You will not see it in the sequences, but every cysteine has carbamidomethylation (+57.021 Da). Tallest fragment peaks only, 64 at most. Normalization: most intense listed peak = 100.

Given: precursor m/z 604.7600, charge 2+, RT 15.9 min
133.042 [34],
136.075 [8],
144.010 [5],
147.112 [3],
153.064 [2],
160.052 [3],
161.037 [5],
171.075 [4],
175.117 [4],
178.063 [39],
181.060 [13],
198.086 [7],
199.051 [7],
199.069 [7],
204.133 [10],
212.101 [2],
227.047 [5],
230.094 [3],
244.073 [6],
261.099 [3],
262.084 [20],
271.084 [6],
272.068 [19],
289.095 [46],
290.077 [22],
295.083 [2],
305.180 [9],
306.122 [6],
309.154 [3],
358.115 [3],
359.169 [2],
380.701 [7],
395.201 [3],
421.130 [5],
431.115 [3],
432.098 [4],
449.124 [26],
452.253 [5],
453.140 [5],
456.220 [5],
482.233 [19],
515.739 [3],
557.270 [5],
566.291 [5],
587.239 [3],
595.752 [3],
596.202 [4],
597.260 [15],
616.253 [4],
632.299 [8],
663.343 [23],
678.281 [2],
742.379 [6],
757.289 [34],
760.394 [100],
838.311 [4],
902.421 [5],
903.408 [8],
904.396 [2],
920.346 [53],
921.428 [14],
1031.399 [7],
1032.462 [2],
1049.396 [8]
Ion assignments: y1 147.112, y2 204.133, y3 305.180, y4 452.253, y5 566.291, y6 663.343, y7 760.394, y7++ 380.701, b2 289.095, b3 449.124, y7-H2O 742.379, y8-H2O 902.421, y9-H2O++ 515.739, b2-H2O 271.084, b2-NH3 272.068, b3-H2O 431.115, b3-NH3 432.098, a1 133.042, a2 261.099, a3 421.130, parent-H2O++ 595.752, PN internal 212.101, PPN internal 309.154, PNF internal 359.169, PPNF internal 456.220, PPNFT internal 557.270
Ranked matches:
  CQCPPNFTGK (confident, 99%)
Chemical formula: C50H77N15O16S2; Theoretical neutral mass: 1207.5114 Da; Matched intensity: 48%; Bond coverage: 8 of 9; From protein: Latent-transforming growth factor beta-binding protein 1 (LTBP1, Q14766); Residues: 419-428; Precursor neutral mass: 1207.505 Da
Apparently also in the isolation window: CEYCDSGYR, 2+, precursor 605.22. Ions: y1 175.117, b2 290.077, y3 395.201, b3 453.140, y4 482.233, y5 597.260, y6 757.289, y7 920.346, y8 1049.396

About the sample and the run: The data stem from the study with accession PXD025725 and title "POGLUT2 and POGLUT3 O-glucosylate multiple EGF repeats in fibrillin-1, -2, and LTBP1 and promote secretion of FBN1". Source species: Homo sapiens. Recorded for this sample: strain: HEK293T; material: recombinant protein purified from conditioned medium; genotype: wild type; protein: LTBP1. Enzymatic digestion was performed using trypsin. These are HCD spectra acquired on Q Exactive.